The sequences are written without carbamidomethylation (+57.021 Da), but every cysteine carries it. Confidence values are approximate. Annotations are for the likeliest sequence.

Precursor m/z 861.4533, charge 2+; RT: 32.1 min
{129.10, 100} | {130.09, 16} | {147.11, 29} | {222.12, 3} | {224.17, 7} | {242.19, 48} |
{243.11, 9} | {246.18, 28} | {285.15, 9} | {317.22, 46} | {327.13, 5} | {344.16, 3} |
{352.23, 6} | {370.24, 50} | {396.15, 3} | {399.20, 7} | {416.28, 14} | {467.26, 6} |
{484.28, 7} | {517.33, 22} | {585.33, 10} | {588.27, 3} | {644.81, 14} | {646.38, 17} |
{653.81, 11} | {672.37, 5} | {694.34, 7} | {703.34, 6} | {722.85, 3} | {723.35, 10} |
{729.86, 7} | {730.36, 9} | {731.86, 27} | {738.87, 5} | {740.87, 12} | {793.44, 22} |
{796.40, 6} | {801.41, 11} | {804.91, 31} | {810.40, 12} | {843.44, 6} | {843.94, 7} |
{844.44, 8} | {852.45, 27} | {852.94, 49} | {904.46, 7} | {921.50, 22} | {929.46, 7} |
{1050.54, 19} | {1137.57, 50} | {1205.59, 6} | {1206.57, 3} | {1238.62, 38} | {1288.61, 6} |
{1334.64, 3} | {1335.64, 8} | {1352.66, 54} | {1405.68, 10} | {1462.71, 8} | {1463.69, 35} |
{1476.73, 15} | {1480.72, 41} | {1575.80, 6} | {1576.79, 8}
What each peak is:
| m/z | ion |
|---|---|
| 129.10 | y1-H2O |
| 1352.66 | y12 |
| 1137.57 | y10 |
| 370.24 | b3 |
| 852.94 | precursor-NH3²⁺ |
| 242.19 | b2 |
| 317.22 | y3 |
| 1480.72 | y13 |
| 1238.62 | y11 |
| 1463.69 | y13-NH3 |
| 804.91 | y14²⁺ |
| 147.11 | y1 |
| 246.18 | y2 |
| 852.45 | precursor-H2O²⁺ |
| 731.86 | y13-H2O²⁺ |
| 921.50 | y8 |
| 793.44 | y7 |
| 517.33 | y5 |
| 1050.54 | y9 |
| 646.38 | y6 |
| 130.09 | y1-NH3 |
| 1476.73 | b13 |
| 644.81 | b11-H2O²⁺ |
| 416.28 | y4 |
| 740.87 | y13²⁺ |
| 653.81 | b11²⁺ |
| 801.41 | b7 |
| 1405.68 | b12 |
| 585.33 | b5 |
| 243.11 | QN internal |
| 730.36 | b13-NH3²⁺ |
| 1462.71 | y13-H2O |
| 1335.64 | y12-NH3 |
| 1576.79 | b14 isotope |
| 484.28 | b4 |
| 929.46 | b8 |
| 729.86 | b13-H2O²⁺ |
| 694.34 | b12-H2O²⁺ |
| 224.17 | b2-H2O |
| 796.40 | y14-NH3²⁺ |
| 352.23 | b3-H2O |
| 1575.80 | b14 |
| 1205.59 | b10 |
| 703.34 | b12²⁺ |
| 467.26 | b4-NH3 |
| 1288.61 | b11-H2O |
| 672.37 | b6 |
| 738.87 | b13²⁺ |
| 1334.64 | y12-H2O |
| 344.16 | QNT internal |
Call: LKQNTSEQFETVAVK
Confidence: firm, 99%
Modified residues: none; Chemical formula: C75H124N20O26; Monoisotopic mass: 1720.8996 Da; Explained intensity: 92%; Backbone bonds with an ion: 14 of 14; Precursor neutral mass: 1720.892 Da; Order not shown by the fragments: none

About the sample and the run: In terms of species, the sample is from Homo sapiens. Proteins were cut into peptides with trypsin. Fragmentation: HCD.